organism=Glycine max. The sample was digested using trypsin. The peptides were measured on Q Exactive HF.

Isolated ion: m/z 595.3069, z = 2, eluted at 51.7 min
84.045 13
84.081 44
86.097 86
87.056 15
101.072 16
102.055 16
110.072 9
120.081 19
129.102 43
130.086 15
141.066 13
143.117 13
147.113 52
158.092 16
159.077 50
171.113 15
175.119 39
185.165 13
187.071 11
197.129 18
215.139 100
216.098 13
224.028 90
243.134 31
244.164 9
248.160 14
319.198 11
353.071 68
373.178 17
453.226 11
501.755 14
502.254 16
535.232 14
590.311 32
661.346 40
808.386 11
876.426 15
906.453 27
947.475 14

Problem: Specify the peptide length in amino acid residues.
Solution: It has 12 residues.

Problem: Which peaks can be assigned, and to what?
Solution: 147.113 is y1, 248.160 is y2, 319.198 is y3, 590.311 is y6, 661.346 is y7, 876.426 is y9, 947.475 is y10, 243.134 is b2, 129.102 is y1-H2O, 130.086 is y1-NH3, 502.254 is y5-NH3, 102.055 is a1, 215.139 is a2, 141.066 is internal AS-H2O, 159.077 is internal AS, 216.098 is internal SQ, 84.045 is immonium E-H2O, 84.081 is immonium K-NH3, 86.097 is immonium L/I, 101.072 is immonium Q

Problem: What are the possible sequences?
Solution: ELASQAAAEATK (firm)

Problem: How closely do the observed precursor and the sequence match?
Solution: Error +0.5 ppm vs. calculated m/z 595.3066.

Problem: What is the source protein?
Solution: ATP-dependent RNA helicase (LOC100799999, K7MEV8), residues 424 to 435 (other genes whose proteins hold it: 1).

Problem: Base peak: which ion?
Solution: mz=215.139; ion=a2; description=the first 2 residues (EL), charge 1+, minus CO